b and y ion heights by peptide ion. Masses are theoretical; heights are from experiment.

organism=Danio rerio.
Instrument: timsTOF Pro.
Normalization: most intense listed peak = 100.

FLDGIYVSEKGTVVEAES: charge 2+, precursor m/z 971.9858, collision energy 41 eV
235.092 53 y2
261.160 45 b2
306.130 42 y3
376.187 61 b3
433.208 73 b4
435.172 57 y4
534.241 100 y5
546.292 28 b5
633.309 56 y6
709.356 48 b6
734.357 22 y7
791.378 34 y8
808.424 11 b7
895.456 36 b8
919.473 49 y9
1024.499 30 b9
1048.516 42 y10
1135.548 10 y11
1152.594 37 b10
1310.663 10 b12
1409.731 11 b13
1508.800 11 b14

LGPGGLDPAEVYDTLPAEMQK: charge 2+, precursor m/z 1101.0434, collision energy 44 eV
406.212 51 y3
495.293 17 b6
606.292 76 y5
610.320 42 b7
703.344 92 y6
707.372 61 b8
778.409 49 b9
907.452 36 b10
917.476 22 y8
1006.520 36 b11
1032.503 100 y9
1195.566 69 y10
1498.742 49 b15

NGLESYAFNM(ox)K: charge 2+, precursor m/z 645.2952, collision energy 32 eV
285.156 79 b3
294.148 100 y2
408.191 48 y3
414.198 44 b4
501.230 61 b5
555.260 33 y4
626.297 56 y5
664.294 16 b6
789.360 16 y6
876.392 82 y7
1005.435 15 y8
1118.519 48 y9

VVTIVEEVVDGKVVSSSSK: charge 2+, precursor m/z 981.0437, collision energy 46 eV
300.192 100 b3
321.177 64 y3
408.209 14 y4
413.276 67 b4
495.241 51 y5
512.344 51 b5
594.309 59 y6
641.387 12 b6
693.378 38 y7
770.429 60 b7
869.498 23 b8
878.494 43 y9
993.521 13 y10
1092.589 52 y11
1191.658 22 y12
1320.701 34 y13
1449.743 20 y14

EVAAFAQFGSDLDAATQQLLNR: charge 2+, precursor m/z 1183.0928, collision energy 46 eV
518.261 19 b5
589.298 41 b6
717.357 100 b7
771.447 54 y6
864.425 72 b8
872.495 37 y7
921.446 67 b9
1129.596 35 y10

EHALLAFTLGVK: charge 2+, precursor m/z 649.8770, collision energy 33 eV
246.181 19 y2
267.109 65 b2
303.203 10 y3
338.146 100 b3
416.287 11 y4
451.230 40 b4
517.334 39 y5
564.314 30 b5
635.351 23 b6
664.403 47 y6
735.440 16 y7
782.420 13 b7
848.524 48 y8
883.467 29 b8
961.608 24 y9
996.551 25 b9
1032.645 21 y10
1053.573 18 b10
1152.641 18 b11

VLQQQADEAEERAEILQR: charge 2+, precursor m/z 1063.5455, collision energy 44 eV
416.262 46 y3
469.277 100 b4
529.346 68 y4
668.373 28 b6
729.425 13 y6
783.400 56 b7
885.526 73 y7
1112.522 28 b10

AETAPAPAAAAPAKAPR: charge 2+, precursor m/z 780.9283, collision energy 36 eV
201.087 21 b2
272.172 50 y2
302.135 55 b3
343.209 6 y3
373.172 69 b4
470.225 100 b5
471.304 45 y4
541.262 50 b6
542.341 17 y5
638.314 37 b7
639.394 79 y6
709.352 36 b8
710.431 100 y7
780.389 17 b9
781.468 48 y8
851.426 7 b10
852.505 46 y9
922.463 27 b11
923.542 46 y10
1020.595 81 y11
1091.632 30 y12
1188.685 58 y13
1218.648 19 b14
1259.722 32 y14

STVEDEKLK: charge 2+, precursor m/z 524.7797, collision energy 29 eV
189.087 2 b2
260.197 22 y2
288.155 8 b3
388.292 19 y3
417.198 11 b4
517.334 33 y4
532.225 10 b5
632.361 43 y5
661.268 2 b6
761.404 100 y6
789.362 23 b7
860.472 67 y7
902.447 2 b8
961.520 9 y8

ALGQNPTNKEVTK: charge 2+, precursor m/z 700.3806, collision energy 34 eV
242.150 56 b3
347.229 58 y3
370.208 100 b4
476.271 23 y4
484.251 48 b5
604.366 33 y5
718.409 55 y6
819.457 75 y7
916.510 12 y8
924.490 44 b9
1030.553 29 y9
1053.532 14 b10
1215.633 14 y11
1253.648 48 b12

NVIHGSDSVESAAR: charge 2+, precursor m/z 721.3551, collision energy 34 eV
214.119 37 b2
327.203 57 b3
404.225 51 y4
464.262 96 b4
521.283 59 b5
533.268 51 y5
608.315 42 b6
632.336 62 y6
719.368 65 y7
723.342 11 b7
810.374 12 b8
834.395 14 y8
909.442 59 b9
921.427 35 y9
978.449 86 y10
1038.485 15 b10
1115.508 100 y11
1228.592 38 y12

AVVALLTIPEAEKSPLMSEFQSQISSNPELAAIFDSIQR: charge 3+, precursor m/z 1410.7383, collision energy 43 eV
303.178 76 y2
454.302 18 b5
503.294 36 y4
567.386 44 b6
618.321 24 y5
668.434 69 b7
765.389 100 y6
781.518 64 b8
878.473 85 y7
949.510 16 y8
988.508 62 y18^2
1020.547 36 y9
1190.593 44 y21^2
1292.191 42 b24^2
1335.707 85 b25^2
1359.727 93 y12

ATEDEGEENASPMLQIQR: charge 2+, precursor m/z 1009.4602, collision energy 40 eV
303.178 65 y2
416.262 97 y3
417.162 31 b4
544.320 100 y4
546.204 79 b5
603.226 26 b6
657.404 36 y5
732.268 74 b7
788.445 15 y6
861.311 14 b8
885.497 65 y7
972.530 64 y8
975.354 15 b9
1043.567 26 y9
1046.391 31 b10
1133.423 42 b11
1157.609 35 y10
1230.476 14 b12